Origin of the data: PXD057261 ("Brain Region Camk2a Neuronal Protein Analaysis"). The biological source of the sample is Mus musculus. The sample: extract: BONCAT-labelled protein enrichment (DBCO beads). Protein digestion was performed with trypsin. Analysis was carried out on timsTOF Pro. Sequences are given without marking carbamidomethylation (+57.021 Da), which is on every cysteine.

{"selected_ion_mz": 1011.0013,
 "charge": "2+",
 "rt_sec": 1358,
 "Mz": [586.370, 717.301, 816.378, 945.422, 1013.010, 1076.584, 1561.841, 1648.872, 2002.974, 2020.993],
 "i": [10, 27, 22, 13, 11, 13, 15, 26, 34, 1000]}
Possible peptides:
#1 AADDSKEVESFQQLLNAR [0.90]
Monoisotopic mass: 2019.9861 Da | Matched intensity: 94% | Backbone bonds with an ion: 5 of 17 | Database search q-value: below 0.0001 | Species: Mus musculus | Measured neutral mass: 2019.988 Da | Order not fixed by the main ion series: A1-D4, K6-V8, S10-Q13, L14-R18
Assigned peaks:
586.370: y5
1076.584: y9
1561.841: y13
1648.872: y14
816.378: b8
945.422: b9
2020.993: precursor